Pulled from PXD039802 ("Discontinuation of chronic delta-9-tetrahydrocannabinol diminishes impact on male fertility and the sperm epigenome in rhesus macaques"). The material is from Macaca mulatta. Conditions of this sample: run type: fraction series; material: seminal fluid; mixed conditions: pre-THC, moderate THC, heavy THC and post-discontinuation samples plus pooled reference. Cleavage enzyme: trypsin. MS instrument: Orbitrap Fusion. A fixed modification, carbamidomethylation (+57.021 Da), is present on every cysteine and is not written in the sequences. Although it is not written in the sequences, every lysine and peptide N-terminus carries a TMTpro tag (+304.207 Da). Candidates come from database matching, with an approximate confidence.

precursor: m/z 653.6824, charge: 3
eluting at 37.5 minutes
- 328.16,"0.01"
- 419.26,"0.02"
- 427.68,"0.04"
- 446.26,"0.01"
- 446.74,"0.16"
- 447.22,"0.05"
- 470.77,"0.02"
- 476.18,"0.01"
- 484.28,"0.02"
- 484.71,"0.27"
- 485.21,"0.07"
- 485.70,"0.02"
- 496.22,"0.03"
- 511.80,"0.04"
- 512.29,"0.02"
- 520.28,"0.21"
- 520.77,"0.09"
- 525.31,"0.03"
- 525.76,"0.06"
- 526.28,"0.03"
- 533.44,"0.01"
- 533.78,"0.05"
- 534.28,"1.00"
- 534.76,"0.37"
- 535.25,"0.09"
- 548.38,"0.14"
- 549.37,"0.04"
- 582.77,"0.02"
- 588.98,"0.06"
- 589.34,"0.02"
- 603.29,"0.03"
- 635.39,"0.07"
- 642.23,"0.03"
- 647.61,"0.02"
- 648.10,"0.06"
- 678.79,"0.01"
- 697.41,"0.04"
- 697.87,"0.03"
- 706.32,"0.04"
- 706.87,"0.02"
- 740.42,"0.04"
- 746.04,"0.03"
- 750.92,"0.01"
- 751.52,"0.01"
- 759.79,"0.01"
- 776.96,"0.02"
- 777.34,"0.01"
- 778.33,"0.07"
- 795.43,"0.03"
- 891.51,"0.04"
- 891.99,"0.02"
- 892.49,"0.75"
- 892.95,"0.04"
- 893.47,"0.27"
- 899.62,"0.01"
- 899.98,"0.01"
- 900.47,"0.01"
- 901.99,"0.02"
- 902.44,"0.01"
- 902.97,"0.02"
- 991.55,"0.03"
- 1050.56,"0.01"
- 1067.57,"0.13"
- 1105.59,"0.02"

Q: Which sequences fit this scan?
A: NPSHNNVPCSPK (99%)

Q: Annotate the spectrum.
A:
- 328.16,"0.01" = int(NNV)
- 419.26,"0.02" = b_1
- 427.68,"0.04" = unknown
- 446.26,"0.01" = unknown
- 446.74,"0.16" = y_5^2+
- 447.22,"0.05" = unknown
- 470.77,"0.02" = unknown
- 476.18,"0.01" = unknown
- 484.28,"0.02" = unknown
- 484.71,"0.27" = unknown
- 485.21,"0.07" = unknown
- 485.70,"0.02" = unknown
- 496.22,"0.03" = unknown
- 511.80,"0.04" = unknown
- 512.29,"0.02" = unknown
- 520.28,"0.21" = unknown
- 520.77,"0.09" = unknown
- 525.31,"0.03" = unknown
- 525.76,"0.06" = b_7-NH3^2+
- 526.28,"0.03" = unknown
- 533.44,"0.01" = unknown
- 533.78,"0.05" = unknown
- 534.28,"1.00" = b_7^2+
- 534.76,"0.37" = unknown
- 535.25,"0.09" = unknown
- 548.38,"0.14" = y_2
- 549.37,"0.04" = unknown
- 582.77,"0.02" = unknown
- 588.98,"0.06" = unknown
- 589.34,"0.02" = unknown
- 603.29,"0.03" = unknown
- 635.39,"0.07" = y_3
- 642.23,"0.03" = unknown
- 647.61,"0.02" = unknown
- 648.10,"0.06" = unknown
- 678.79,"0.01" = unknown
- 697.41,"0.04" = unknown
- 697.87,"0.03" = unknown
- 706.32,"0.04" = b_10^2+
- 706.87,"0.02" = unknown
- 740.42,"0.04" = b_4
- 746.04,"0.03" = unknown
- 750.92,"0.01" = unknown
- 751.52,"0.01" = unknown
- 759.79,"0.01" = unknown
- 776.96,"0.02" = unknown
- 777.34,"0.01" = unknown
- 778.33,"0.07" = unknown
- 795.43,"0.03" = y_4
- 891.51,"0.04" = unknown
- 891.99,"0.02" = unknown
- 892.49,"0.75" = y_5
- 892.95,"0.04" = unknown
- 893.47,"0.27" = unknown
- 899.62,"0.01" = unknown
- 899.98,"0.01" = unknown
- 900.47,"0.01" = unknown
- 901.99,"0.02" = unknown
- 902.44,"0.01" = unknown
- 902.97,"0.02" = unknown
- 991.55,"0.03" = y_6
- 1050.56,"0.01" = b_7-NH3
- 1067.57,"0.13" = b_7
- 1105.59,"0.02" = y_7

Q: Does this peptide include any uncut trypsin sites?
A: Missed cleavages: none.

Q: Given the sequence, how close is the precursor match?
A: Since the calculated m/z is 653.6836, the error works out to -1.8 ppm.